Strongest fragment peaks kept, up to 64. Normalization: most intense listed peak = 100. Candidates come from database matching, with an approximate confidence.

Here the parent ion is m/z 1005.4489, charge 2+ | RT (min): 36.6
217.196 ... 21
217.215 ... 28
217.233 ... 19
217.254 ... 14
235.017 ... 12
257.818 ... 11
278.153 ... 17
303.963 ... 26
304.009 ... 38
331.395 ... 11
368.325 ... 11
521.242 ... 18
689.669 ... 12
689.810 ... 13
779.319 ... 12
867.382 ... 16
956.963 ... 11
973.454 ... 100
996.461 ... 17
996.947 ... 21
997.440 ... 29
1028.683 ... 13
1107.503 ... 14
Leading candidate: NRDVEM[Oxidation]GNSVIEENEMK
Certainty: 60%
Next best: none in contention
Observed mass: 2008.883 Da
Fragment assignments:
278.15	y2
521.24	y4
779.32	y6
973.45	y8-H2O
689.81	y12-H2O(2+)
996.46	precursor-H2O(2+)
996.95	precursor-NH3(2+)
997.44	precursor-NH3(2+) M+1

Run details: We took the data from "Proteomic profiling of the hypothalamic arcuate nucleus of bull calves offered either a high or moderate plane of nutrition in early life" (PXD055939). Sample source (organism): Bos taurus. The sample: material: hypothalamic arcuate nucleus. The proteins had been digested by trypsin. MS instrument: Q Exactive HF | fragmentation: HCD.